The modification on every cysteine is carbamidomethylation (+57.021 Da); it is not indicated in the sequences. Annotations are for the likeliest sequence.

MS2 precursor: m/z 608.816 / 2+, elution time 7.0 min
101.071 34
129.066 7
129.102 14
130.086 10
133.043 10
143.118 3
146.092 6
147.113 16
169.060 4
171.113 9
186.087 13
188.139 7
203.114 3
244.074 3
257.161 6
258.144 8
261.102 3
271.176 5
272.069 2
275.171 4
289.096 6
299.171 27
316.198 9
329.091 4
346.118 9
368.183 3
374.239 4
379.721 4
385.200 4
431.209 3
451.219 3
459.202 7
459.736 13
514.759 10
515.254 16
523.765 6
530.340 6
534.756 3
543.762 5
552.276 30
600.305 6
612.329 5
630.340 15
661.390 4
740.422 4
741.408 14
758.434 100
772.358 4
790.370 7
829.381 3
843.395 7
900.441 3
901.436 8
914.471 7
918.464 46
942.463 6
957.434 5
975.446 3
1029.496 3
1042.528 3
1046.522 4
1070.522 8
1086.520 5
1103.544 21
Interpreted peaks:
m/z 147.11: y1
m/z 275.17: y2
m/z 374.24: y3
m/z 530.34: y4
m/z 758.43: y6
m/z 379.72: y6 2+
m/z 918.46: y7
m/z 459.74: y7 2+
m/z 1046.52: y8
m/z 523.77: y8 2+
m/z 1103.54: y9
m/z 552.28: y9 2+
m/z 171.11: b2
m/z 299.17: b3
m/z 459.20: b4
m/z 843.40: b7
m/z 942.46: b8
m/z 1070.52: b9
m/z 129.10: y1-H2O
m/z 130.09: y1-NH3
m/z 257.16: y2-H2O
m/z 258.14: y2-NH3
m/z 741.41: y6-NH3
m/z 901.44: y7-NH3
m/z 451.22: y7-NH3 2+
m/z 1029.50: y8-NH3
m/z 515.25: y8-NH3 2+
m/z 1086.52: y9-NH3
m/z 543.76: y9-NH3 2+
m/z 143.12: a2
m/z 271.18: a3
m/z 431.21: a4
m/z 914.47: a8
m/z 1042.53: a9
m/z 600.31: precursor-NH3 2+
m/z 186.09: int(GQ)
m/z 261.10: int(QC-CO)
m/z 289.10: int(QC)
m/z 346.12: int(GQC)
m/z 385.20: int(PMR)
m/z 612.33: int(PMRVQ)
m/z 101.07: immonium Q
m/z 133.04: immonium C(cam)
Possible identities:
  IGQCPMRVQK - 99%
Formula: C50H89N17O14S2 | Calculated monoisotopic mass: 1215.6216 Da | Bonds covered: 8 of 9 | Source protein: Lambda-crystallin homolog (CRYL1, Q9Y2S2) | Protein positions: 179-188 | Protein's organism: Homo sapiens | Precursor neutral mass: 1215.617 Da | Order taken from the database: P5-M6

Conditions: The sample comes from Homo sapiens. The sample: method: Q Exactive, LC-MS/MS. The protease used was trypsin. Fragmentation by HCD.